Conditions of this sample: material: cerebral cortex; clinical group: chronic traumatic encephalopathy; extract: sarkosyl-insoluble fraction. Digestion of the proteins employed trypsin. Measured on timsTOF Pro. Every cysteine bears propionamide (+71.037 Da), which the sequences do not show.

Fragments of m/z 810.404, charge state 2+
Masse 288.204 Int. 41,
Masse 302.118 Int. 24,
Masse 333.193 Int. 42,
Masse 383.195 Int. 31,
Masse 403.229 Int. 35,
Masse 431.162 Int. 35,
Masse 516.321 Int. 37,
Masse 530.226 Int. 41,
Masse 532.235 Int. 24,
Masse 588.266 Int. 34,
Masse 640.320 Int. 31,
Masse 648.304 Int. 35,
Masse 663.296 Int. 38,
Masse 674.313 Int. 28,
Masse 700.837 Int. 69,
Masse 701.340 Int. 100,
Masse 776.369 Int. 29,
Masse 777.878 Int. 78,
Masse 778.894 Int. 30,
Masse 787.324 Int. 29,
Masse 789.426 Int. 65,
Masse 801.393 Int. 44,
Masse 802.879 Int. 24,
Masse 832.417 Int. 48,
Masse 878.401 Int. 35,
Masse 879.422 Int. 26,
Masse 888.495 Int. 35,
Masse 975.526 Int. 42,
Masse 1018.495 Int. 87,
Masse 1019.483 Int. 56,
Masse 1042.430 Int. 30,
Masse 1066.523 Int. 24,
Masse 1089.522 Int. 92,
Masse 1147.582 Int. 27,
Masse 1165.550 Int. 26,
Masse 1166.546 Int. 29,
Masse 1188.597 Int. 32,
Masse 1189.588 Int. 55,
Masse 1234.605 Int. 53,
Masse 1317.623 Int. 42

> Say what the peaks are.
ion	m/z
y2 +LR	288.20
y3 +D	403.23
y6 +CVL	789.43
y7 +V	888.50
y8 +S	975.53
y10 +DG	1147.58
y11 +S	1234.61
b7	588.27
p-H2O(2+)	801.39

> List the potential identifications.
VGASASDGSVCVLDLR, 99%